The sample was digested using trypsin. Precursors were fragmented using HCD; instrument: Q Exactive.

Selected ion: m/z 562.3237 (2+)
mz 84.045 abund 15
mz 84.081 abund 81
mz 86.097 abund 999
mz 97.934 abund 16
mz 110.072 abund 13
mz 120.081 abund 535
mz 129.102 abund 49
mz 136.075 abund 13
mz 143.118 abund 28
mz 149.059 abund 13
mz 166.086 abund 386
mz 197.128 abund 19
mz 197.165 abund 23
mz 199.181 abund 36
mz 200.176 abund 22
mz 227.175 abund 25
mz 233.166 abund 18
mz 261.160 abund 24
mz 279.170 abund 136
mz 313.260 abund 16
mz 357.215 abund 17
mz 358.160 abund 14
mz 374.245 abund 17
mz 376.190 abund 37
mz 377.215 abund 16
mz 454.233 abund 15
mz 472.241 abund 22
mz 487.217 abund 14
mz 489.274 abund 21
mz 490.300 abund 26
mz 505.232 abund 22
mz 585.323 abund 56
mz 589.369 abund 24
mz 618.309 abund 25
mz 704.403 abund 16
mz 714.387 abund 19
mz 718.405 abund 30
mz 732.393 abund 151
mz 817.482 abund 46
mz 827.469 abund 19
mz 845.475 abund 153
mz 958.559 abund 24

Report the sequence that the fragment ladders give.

Taking the precursor at m/z 562.3237 with its charge of 2+, we get a neutral mass of 1122.633 Da.

b series from the N-terminal end, starting value H+ (1.007):
b ion 357.215: +356.208 = residues left unassigned
b ion 472.241: +115.026 = D
b ion 585.323: +113.082 = L/I
b ion 732.393: +147.070 = F
b ion 845.475: +113.082 = L/I
b ion 958.559: +113.084 = L/I
Taking water and the last b ion from MH+ leaves 147.07 = F

Result: {356.208}DLFLLF, incomplete where a mass is shown. Read L as L or I.

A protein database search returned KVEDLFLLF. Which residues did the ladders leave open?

The gap of 356.208 is KVE, calculated 356.206.
Calculated mass 1122.632 Da; observed 1122.633 Da.

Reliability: 99%
Peak identities: {"y1": 166.086, "y2": 279.170, "b3": 357.215, "b4": 472.241, "b5": 585.323, "b6": 732.393, "b7": 845.475, "b8": 958.559, "y2-H2O": 261.160, "y3-H2O": 374.245, "b4-H2O": 454.233, "b6-H2O": 714.387, "b7-H2O": 827.469, "a2": 200.176, "a6": 704.403, "a7": 817.482, "internal-LL-CO": 199.181, "internal-LL": 227.175, "internal-EDL": 358.160, "internal-DLF": 376.190, "internal-DLFL": 489.274, "internal-EDLF": 505.232, "imm E-H2O": 84.045, "imm K-NH3": 84.081, "imm L/I": 86.097, "imm F": 120.081}